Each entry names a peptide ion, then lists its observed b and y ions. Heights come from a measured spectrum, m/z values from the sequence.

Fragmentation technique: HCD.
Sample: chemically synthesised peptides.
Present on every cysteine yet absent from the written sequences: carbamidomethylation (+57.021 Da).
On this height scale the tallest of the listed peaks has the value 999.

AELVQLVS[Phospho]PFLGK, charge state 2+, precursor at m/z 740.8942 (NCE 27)
147.113	70	y(1)
201.087	490	b(2)
204.134	310	y(2)
314.171	999	b(3)
317.218	100	y(3)
413.239	350	b(4)
464.287	40	y(4)
534.778	150	y(9) 2+
541.298	170	b(5)
561.340	310	y(5)
584.312	60	y(10) 2+
640.854	60	y(11) 2+
654.382	260	b(6)
728.338	480	y(6)
753.451	110	b(7)
827.406	360	y(7)
940.490	460	y(8)
1068.549	140	y(9)
1167.617	270	y(10)
1280.701	80	y(11)

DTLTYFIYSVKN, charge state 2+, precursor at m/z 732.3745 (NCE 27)
133.061	232	y(1)
217.082	565	b(2)
261.156	908	y(2)
330.166	252	b(3)
360.224	172	y(3)
431.214	555	b(4)
447.256	555	y(4)
517.271	50	y(8) 2+
594.277	81	b(5)
610.320	807	y(5)
624.337	50	y(10) 2+
723.404	605	y(6)
741.345	212	b(6)
854.429	141	b(7)
870.472	999	y(7)
1017.493	40	b(8)
1033.535	939	y(8)
1104.525	20	b(9)
1134.583	838	y(9)
1247.667	151	y(10)

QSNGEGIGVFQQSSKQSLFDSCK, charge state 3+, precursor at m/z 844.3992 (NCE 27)
147.113	30	y(1)
216.098	80	b(2)
307.143	30	y(2)
394.175	90	y(3)
509.202	30	y(4)
516.205	30	b(5)
573.226	20	b(6)
600.290	20	y(10) 2+
643.806	40	y(11) 2+
656.271	60	y(5)
707.835	40	y(12) 2+
769.355	30	y(6)
771.865	40	y(13) 2+
838.405	999	b(16) 2+
845.399	280	y(14) 2+
856.387	80	y(7)
894.933	70	y(15) 2+
923.444	729	y(16) 2+
979.986	120	y(17) 2+
984.445	40	y(8)
1008.496	480	y(18) 2+
1073.018	70	y(19) 2+
1101.528	190	y(20) 2+
1158.550	170	y(21) 2+
1199.573	20	y(10)
1202.066	70	y(22) 2+
1286.604	40	y(11)
1414.663	20	y(12)

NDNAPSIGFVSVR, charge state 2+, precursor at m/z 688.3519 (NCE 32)
175.119	120	y(1)
230.077	260	b(2)
344.120	200	b(3)
361.219	50	y(3)
415.157	140	b(4)
460.288	30	y(4)
481.277	110	y(9) 2+
607.356	40	y(5)
664.378	300	y(6)
777.462	60	y(7)
864.494	100	y(8)
961.547	999	y(9)
1032.584	100	y(10)
1146.627	50	y(11)

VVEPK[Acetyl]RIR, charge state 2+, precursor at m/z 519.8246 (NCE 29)
175.119	270	y(1)
199.144	350	b(2)
288.203	30	y(2)
328.187	40	b(3)
356.235	999	y(5) 2+
420.756	230	y(6) 2+
470.290	120	y(7) 2+
711.462	190	y(5)
751.446	80	b(6)
840.505	140	y(6)
864.530	120	b(7)

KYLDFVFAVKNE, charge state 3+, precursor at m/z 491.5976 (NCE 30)
148.060	30	y(1)
245.137	20	y(4) 2+
262.103	130	y(2)
280.656	30	y(5) 2+
292.166	30	b(2)
354.190	160	y(6) 2+
383.710	10	b(6) 2+
390.198	500	y(3)
405.250	70	b(3)
457.245	20	b(7) 2+
489.267	549	y(4)
520.277	260	b(4)
542.297	40	b(9) 2+
560.304	629	y(5)
667.345	999	b(5)
707.372	500	y(6)
766.413	539	b(6)
913.482	100	b(7)
984.519	30	b(8)